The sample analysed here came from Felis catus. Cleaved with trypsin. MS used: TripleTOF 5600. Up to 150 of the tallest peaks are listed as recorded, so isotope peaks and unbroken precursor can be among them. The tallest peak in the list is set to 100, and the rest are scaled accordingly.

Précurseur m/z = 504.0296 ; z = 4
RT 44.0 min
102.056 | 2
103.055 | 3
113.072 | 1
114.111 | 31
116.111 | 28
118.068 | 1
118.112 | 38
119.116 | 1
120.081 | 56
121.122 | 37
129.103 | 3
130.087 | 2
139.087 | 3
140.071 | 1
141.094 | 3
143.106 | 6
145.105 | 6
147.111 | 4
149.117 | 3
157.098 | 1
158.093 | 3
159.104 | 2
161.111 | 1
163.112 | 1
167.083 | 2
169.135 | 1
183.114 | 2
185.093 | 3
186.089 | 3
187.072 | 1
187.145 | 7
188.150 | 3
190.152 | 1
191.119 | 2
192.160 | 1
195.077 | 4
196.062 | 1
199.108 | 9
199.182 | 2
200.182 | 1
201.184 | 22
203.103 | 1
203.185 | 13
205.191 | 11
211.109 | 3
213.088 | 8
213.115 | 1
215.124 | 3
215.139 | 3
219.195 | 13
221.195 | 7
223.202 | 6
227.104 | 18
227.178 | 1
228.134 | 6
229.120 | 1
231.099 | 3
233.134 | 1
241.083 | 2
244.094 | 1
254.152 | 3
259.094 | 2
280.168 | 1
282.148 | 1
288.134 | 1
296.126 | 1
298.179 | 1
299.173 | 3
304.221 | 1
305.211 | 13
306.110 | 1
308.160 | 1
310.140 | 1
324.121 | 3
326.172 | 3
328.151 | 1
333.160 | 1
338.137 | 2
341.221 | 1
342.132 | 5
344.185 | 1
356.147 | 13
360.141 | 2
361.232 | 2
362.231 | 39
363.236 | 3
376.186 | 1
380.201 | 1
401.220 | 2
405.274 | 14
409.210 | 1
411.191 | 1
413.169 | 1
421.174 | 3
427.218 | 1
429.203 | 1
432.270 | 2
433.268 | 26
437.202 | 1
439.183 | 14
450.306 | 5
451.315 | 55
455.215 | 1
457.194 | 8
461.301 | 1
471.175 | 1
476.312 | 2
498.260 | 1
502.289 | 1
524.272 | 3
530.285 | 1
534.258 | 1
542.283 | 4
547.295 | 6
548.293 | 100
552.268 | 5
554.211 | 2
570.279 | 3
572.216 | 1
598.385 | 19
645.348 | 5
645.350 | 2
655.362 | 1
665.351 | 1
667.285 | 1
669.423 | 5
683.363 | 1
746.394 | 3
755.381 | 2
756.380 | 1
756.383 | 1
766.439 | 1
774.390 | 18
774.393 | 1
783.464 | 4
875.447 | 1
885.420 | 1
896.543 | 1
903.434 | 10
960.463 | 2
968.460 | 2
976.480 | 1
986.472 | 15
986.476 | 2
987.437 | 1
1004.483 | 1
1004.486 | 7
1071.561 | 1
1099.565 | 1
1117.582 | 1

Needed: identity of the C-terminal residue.
Lysine, written K.

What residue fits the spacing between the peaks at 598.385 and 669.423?
The gap amounts to 71.038; the matching residue is alanine (A) at residue mass 71.037.

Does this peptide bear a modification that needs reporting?
Yes, it carries an iTRAQ 8-plex tag on the N-terminus and an iTRAQ 8-plex tag on K13.

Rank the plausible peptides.
[iTRAQ8plex]-GADPEETILNAFK[iTRAQ8plex] (99%)

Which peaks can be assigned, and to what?
102.056 [Imm-E] | 114.111 [tag reporter] | 116.111 [tag reporter] | 118.112 [tag reporter] | 119.116 [tag reporter] | 121.122 [tag reporter] | 158.093 [internal NA-CO] | 185.093 [internal DP-CO] | 186.089 [internal NA] | 187.072 [internal AD] | 187.145 [internal TI-CO] | 199.108 [internal PE-CO] | 213.088 [internal DP] | 215.139 [internal TI] | 227.104 [internal PE] | 228.134 [internal LN] | 241.083 [internal EE-H2O] | 259.094 [internal EE] | 299.173 [internal LNA] | 305.211 [whole tag] | 356.147 [internal PEE] | 360.141 [internal EET] | 362.231 [b1] | 363.236 [b1 isotope] | 405.274 [a2] | 433.268 [b2] | 451.315 [y1] | 457.194 [internal PEET] | 530.285 [b3-H2O] | 548.293 [b3] | 570.279 [internal PEETI] | 598.385 [y2] | 645.350 [b4] | 669.423 [y3] | 683.363 [internal PEETIL] | 746.394 [a5] | 766.439 [y4-NH3] | 774.390 [b5] | 783.464 [y4] | 885.420 [b6-H2O] | 896.543 [y5] | 903.434 [b6] | 976.480 [a7] | 986.472 [b7-H2O] | 1004.486 [b7] | 1099.565 [b8-H2O] | 1117.582 [b8]

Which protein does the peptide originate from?
Myosin light chain 2 (A0ABI7XUC6), residues 117 to 129; the same sequence is also encoded elsewhere (other genes: 2).

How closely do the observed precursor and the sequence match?
The error is -7.3 ppm, given a calculated m/z of 504.0333.

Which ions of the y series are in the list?
y1, y2, y3, y4 and y5.

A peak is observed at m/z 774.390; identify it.
The signal at m/z 774.390 corresponds to b5, namely the first 5 residues (GADPE), charge 1+.